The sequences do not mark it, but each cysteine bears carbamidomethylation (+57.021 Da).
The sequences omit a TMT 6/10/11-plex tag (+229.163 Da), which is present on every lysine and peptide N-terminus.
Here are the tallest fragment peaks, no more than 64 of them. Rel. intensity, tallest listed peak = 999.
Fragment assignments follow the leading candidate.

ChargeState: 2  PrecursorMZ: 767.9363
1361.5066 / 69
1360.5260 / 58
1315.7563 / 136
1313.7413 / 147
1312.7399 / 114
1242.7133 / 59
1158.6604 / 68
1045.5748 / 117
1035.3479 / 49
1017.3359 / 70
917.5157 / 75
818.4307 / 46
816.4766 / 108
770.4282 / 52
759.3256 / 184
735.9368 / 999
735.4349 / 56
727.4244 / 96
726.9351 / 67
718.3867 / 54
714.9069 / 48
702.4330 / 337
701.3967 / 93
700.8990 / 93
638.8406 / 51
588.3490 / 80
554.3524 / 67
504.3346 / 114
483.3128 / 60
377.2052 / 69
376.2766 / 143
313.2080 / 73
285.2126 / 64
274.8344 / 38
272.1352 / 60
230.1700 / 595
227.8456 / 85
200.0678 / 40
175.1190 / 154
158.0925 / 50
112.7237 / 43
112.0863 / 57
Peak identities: 376.2766 [y(1) +K], 504.3346 [y(2) +Q], 702.4330 [y(4) +PT], 816.4766 [y(5) +N], 917.5157 [y(6) +T], 1045.5748 [y(8) +GA], 1158.6604 [y(9) +L], 377.2052 [b(1) +M(ox)], 588.3490 [y(3)-NH3], 483.3128 [b(3)-CH4SO], 554.3524 [b(4)-CH4SO], 701.3967 [b(5)-H2O], 735.9368 [p-CH4SO(2+)], 230.1700 [cleaved tag]
What it could be: {"M(ox)LGATNPTQK": 0.99}
PTMs: oxidation on M1 | Intensity explained: 58% | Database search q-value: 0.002 | Neutral mass: 1533.858 Da | Cleavage: one end was not made by the enzyme

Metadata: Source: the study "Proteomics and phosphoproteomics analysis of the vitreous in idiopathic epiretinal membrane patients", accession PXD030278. The sample was taken from Homo sapiens. The sample: material: vitreous humor. Digestion enzyme: trypsin. Fragmentation: HCD; instrument: Orbitrap Exploris 480.